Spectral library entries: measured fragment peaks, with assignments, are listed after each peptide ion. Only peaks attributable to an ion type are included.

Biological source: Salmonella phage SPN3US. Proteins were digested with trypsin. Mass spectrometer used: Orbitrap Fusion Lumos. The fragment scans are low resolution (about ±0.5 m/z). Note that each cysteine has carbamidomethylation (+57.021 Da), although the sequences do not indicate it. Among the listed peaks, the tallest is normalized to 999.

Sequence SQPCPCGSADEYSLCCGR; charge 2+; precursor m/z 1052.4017
175.12  108 y1
199.06  129 b2-17
216.14  426 b2
232.21  155 y2
392.21  153 y3
455.18  118 b4-18
534.17  299 y4-18
552.08  260 y4 or b5-18
665.22  159 y5
752.14  220 y6
753.11  136 y6 M+1
816.81  999 y14^2
915.32  150 y7
945.32  205 b9
1044.28  263 y8
1045.28  163 y8 M+1
Chance of being right: 99%

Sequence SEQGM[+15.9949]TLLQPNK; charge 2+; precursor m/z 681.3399
129.12  145 y1-18
147.11  104 y1
189.10  211 a2
217.15  204 b2
243.20  65 y2-18
261.15  132 y2
340.21  90 y3-18
345.24  59 b3
358.16  999 y3
359.24  63 y3 M+1
402.19  60 b4
468.28  178 y4-18
469.26  219 y4-17
486.24  129 y4
532.26  106 b5-17
564.28  186 y10-18^2
573.24  55 y10^2
599.33  166 y5
632.29  50 b6-18
672.38  106 parent-18^2
712.47  102 y6
813.46  145 y7
1017.42  195 y9
Chance of being right: 99%

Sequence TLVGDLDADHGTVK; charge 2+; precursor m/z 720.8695
129.13  63 y1-18
147.09  104 y1
187.16  999 a2
215.16  732 b2
246.27  36 y2
314.23  69 b3
404.26  68 y4
541.29  159 y5
564.55  129 y11^2
614.27  245 y12^2
656.32  48 y6
710.32  29 y7-17
727.32  80 y7
824.34  39 y8-18
842.37  100 y8
955.47  50 y9
1110.47  48 y11-17
1127.49  129 y11
1226.52  42 y12
Chance of being right: 99%